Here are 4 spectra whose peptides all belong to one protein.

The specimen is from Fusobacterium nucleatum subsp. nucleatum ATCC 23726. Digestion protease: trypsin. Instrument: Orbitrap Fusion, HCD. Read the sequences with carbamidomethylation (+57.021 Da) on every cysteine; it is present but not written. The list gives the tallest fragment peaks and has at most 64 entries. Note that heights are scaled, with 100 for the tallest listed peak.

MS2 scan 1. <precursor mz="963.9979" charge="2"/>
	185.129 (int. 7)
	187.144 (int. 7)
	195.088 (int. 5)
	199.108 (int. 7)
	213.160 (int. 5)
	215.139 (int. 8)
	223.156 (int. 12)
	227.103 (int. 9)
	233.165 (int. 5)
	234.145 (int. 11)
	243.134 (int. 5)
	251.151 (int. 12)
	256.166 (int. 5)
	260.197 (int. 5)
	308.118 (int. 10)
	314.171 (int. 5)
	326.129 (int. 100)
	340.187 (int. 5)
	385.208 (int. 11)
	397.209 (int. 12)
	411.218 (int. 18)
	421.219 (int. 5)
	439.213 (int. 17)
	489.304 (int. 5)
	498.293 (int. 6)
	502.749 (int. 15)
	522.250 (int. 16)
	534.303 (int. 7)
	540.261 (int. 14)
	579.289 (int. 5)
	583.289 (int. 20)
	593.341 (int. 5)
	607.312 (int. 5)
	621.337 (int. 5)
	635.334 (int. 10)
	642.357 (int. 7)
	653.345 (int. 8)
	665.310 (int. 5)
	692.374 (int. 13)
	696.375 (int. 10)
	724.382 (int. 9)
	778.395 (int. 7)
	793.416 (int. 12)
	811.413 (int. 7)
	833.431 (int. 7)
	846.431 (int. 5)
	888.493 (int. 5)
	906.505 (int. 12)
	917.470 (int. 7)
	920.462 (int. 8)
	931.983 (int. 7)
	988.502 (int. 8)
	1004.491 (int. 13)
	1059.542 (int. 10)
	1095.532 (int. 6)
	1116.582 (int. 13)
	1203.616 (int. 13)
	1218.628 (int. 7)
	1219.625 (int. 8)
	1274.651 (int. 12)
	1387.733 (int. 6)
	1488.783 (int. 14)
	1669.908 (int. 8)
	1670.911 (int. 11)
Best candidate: MGHITLASPVSHIWYSK
Reliability: near certain, 99%
Competing matches: nothing close
Peak labels: int(LA) 185.129, int(IT-CO) 187.144, int(GH) 195.088, int(IT) 215.139, int(HI-CO) 223.156, y2 234.145, int(HI) 251.151, b3-H2O 308.118, b3 326.129, y3 397.209, a4 411.218, int(PVSH) 421.219, b4 439.213, b5-H2O 522.250, int(PVSHI) 534.303, b5 540.261, y4 583.289, b12-H2O^2 607.312, b6-H2O 635.334, b6 653.345, y5 696.375, b7 724.382, b8 811.413, y6 833.431, y7 920.462, y9 1116.582, y10 1203.616, y11 1274.651, y12 1387.733, y13 1488.783

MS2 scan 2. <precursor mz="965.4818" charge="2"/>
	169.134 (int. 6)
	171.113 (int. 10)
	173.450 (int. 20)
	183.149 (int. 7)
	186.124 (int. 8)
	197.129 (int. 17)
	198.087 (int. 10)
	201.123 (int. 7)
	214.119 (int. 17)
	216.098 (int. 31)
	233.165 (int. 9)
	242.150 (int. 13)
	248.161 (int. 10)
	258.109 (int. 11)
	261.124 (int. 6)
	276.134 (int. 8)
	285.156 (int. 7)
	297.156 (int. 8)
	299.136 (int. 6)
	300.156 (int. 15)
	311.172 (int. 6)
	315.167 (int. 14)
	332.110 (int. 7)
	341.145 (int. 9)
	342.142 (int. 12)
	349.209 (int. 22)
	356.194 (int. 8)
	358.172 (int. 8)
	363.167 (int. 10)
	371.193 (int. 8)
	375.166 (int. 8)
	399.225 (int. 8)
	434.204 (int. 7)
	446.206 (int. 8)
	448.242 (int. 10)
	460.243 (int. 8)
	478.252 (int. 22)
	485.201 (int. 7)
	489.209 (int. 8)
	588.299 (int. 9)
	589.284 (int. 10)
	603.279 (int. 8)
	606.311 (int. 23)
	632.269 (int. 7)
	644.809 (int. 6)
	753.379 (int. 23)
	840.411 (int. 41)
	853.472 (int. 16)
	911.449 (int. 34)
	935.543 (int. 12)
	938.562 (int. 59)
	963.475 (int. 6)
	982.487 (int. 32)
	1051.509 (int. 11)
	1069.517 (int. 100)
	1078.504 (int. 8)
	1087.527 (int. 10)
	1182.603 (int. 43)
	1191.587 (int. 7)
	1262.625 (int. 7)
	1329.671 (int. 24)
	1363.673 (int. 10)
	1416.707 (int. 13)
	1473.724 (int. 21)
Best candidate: AAVNTGSFISAASFQETTK
Reliability: near certain, 99%
Competing matches: nothing close
Peak labels: int(AV) 171.113, int(VN-CO) 186.124, int(NT-H2O) 198.087, int(IS) 201.123, int(VN) 214.119, int(NT) 216.098, b3 242.150, y2 248.161, int(QE) 258.109, int(FQ) 276.134, int(AVN) 285.156, int(VNT-H2O) 297.156, int(VNT) 315.167, y3 349.209, b4 356.194, int(SFQ) 363.167, int(ASFQ) 434.204, y4-H2O 460.243, y4 478.252, y5-H2O 588.299, y5-NH3 589.284, y5 606.311, y6 753.379, y7 840.411, y8 911.449, y9 982.487, y10-H2O 1051.509, y10 1069.517, y11 1182.603, y12 1329.671, y13 1416.707, y14 1473.724

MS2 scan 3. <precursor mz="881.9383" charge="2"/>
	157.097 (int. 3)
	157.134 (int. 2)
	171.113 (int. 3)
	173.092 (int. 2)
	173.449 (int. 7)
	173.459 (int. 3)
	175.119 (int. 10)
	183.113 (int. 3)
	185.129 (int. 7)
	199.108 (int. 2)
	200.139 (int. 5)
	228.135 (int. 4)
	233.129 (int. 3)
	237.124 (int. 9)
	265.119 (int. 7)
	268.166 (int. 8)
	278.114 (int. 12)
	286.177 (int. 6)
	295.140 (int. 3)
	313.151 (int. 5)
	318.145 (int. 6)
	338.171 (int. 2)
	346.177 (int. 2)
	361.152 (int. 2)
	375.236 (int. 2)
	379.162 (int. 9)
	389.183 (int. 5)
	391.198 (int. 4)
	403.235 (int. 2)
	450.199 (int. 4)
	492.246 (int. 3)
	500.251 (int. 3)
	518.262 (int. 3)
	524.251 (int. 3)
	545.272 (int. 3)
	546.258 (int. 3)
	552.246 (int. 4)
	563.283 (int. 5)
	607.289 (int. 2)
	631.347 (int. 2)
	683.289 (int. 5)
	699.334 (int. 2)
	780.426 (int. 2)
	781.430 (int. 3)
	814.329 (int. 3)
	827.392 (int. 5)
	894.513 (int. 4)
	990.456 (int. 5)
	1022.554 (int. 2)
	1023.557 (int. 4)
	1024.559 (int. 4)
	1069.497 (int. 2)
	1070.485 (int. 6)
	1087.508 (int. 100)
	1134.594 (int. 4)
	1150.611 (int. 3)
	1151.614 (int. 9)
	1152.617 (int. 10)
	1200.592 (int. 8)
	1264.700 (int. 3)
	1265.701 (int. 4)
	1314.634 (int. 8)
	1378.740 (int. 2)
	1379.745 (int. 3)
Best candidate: LATYNIPYGAYMMVR
Reliability: near certain, 99%
Competing matches: nothing close
Peak labels: a2 157.134, int(AT) 173.092, y1 175.119, b2 185.129, int(NI-CO) 200.139, int(NI) 228.135, int(TY-CO) 237.124, int(TY) 265.119, b3-H2O 268.166, int(YN) 278.114, b3 286.177, int(PYG) 318.145, int(TYN-H2O) 361.152, int(TYN) 379.162, int(PYGA) 389.183, int(YNI) 391.198, int(ATYN) 450.199, int(TYNI) 492.246, y4-H2O 518.262, b5-H2O 545.272, b5-NH3 546.258, int(PYGAY) 552.246, b5 563.283, int(PYGAYM) 683.289, y5 699.334, y7 827.392, y8 990.456, y9-NH3 1070.485, y9 1087.508, y10 1200.592, y11 1314.634

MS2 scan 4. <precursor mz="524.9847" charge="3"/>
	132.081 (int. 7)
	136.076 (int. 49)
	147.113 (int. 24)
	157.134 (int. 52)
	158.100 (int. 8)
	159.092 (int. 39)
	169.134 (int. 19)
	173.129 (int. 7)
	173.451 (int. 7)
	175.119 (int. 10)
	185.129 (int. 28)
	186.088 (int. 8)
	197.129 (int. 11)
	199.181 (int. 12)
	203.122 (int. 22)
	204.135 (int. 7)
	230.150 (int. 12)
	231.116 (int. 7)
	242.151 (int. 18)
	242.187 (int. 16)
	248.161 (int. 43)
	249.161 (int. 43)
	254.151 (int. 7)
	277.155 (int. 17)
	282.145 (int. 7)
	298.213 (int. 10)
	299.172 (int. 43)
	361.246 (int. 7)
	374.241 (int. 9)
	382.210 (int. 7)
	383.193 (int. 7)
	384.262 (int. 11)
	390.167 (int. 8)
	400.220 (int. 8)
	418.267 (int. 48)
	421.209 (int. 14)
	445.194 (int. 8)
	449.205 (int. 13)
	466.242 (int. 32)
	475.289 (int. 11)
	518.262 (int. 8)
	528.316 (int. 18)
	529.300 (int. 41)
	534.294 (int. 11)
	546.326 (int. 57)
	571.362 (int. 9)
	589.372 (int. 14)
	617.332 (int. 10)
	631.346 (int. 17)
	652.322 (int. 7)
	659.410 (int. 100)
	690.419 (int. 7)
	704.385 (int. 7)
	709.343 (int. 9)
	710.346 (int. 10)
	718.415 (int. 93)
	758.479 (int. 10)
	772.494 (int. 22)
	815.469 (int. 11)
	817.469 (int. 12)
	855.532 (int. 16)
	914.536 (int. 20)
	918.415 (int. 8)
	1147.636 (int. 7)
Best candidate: ALIKYEPVIQGITK
Reliability: near certain, 99%
Competing matches: nothing close
Peak labels: imm(Y) 136.076, y1 147.113, a2 157.134, int(PV-CO) 169.134, b2 185.129, int(QG) 186.088, int(PV) 197.129, y2-H2O 230.150, int(IQ) 242.151, int(IK) 242.187, y2 248.161, b3 298.213, int(IQG) 299.172, y3 361.246, int(YEP) 390.167, int(QGIT) 400.220, y4 418.267, int(KYE) 421.209, int(KYEP) 518.262, y5-H2O 528.316, y5-NH3 529.300, int(IKYE) 534.294, y5 546.326, b5-H2O 571.362, b5 589.372, y6 659.410, a6 690.419, b6 718.415, y7 758.479, b7 815.469, y8 855.532, b8 914.536, y10 1147.636

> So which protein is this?
DNA-directed RNA polymerase subunit beta' (rpoC, Q8RHI7).

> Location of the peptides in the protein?
MGHITLASPVSHIWYSK (91-107), LATYNIPYGAYMMVR (1031-1045), ALIKYEPVIQGITK (1235-1248), AAVNTGSFISAASFQETTK (1249-1267).

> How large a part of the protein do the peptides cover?
Of 1319 residues, they cover 65 (5%).